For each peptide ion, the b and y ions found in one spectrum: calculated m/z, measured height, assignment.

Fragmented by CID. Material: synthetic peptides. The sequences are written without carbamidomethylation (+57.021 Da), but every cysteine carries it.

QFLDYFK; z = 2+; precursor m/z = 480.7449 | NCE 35
mz=147.113; abundance=8.0; id=y1 / mz=276.134; abundance=11.0; id=b2 / mz=286.639; abundance=3.0; id=y4^2+ / mz=294.181; abundance=47.0; id=y2 / mz=343.181; abundance=16.0; id=y5^2+ /
mz=389.218; abundance=7.0; id=b3 / mz=416.716; abundance=8.0; id=y6^2+ / mz=457.245; abundance=100.0; id=y3 / mz=504.245; abundance=7.0; id=b4 / mz=572.271; abundance=99.0; id=y4 /
mz=667.309; abundance=7.0; id=b5 / mz=685.356; abundance=30.0; id=y5 / mz=814.377; abundance=10.0; id=b6 / mz=832.424; abundance=6.0; id=y6

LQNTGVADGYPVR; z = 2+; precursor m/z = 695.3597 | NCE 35
mz=242.150; abundance=22.0; id=b2 / mz=353.680; abundance=2.0; id=y6^2+ / mz=356.193; abundance=7.0; id=b3 / mz=371.240; abundance=79.0; id=y3 / mz=457.241; abundance=10.0; id=b4 /
mz=467.243; abundance=2.0; id=y9^2+ / mz=514.262; abundance=5.0; id=b5 / mz=534.303; abundance=9.0; id=y4 / mz=574.788; abundance=6.0; id=y11^2+ / mz=591.325; abundance=43.0; id=y5 /
mz=613.330; abundance=23.0; id=b6 / mz=638.818; abundance=8.0; id=y12^2+ / mz=684.367; abundance=7.0; id=b7 / mz=706.352; abundance=34.0; id=y6 / mz=777.389; abundance=100.0; id=y7 /
mz=799.394; abundance=18.0; id=b8 / mz=856.416; abundance=3.0; id=b9 / mz=876.457; abundance=19.0; id=y8 / mz=933.479; abundance=52.0; id=y9 / mz=1019.479; abundance=33.0; id=b10 /
mz=1034.526; abundance=25.0; id=y10 / mz=1148.569; abundance=81.0; id=y11 / mz=1215.600; abundance=6.0; id=b12

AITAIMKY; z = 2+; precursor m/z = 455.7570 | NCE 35
mz=182.081; abundance=50.0; id=y1 / mz=185.128; abundance=27.0; id=b2 / mz=286.176; abundance=11.0; id=b3 / mz=310.176; abundance=12.0; id=y2 / mz=357.213; abundance=13.0; id=b4 /
mz=363.696; abundance=19.0; id=y6^2+ / mz=365.220; abundance=27.0; id=b7^2+ / mz=420.238; abundance=1.0; id=y7^2+ / mz=441.217; abundance=26.0; id=y3 / mz=470.297; abundance=23.0; id=b5 /
mz=554.301; abundance=25.0; id=y4 / mz=601.338; abundance=33.0; id=b6 / mz=625.338; abundance=18.0; id=y5 / mz=726.385; abundance=100.0; id=y6 / mz=729.433; abundance=100.0; id=b7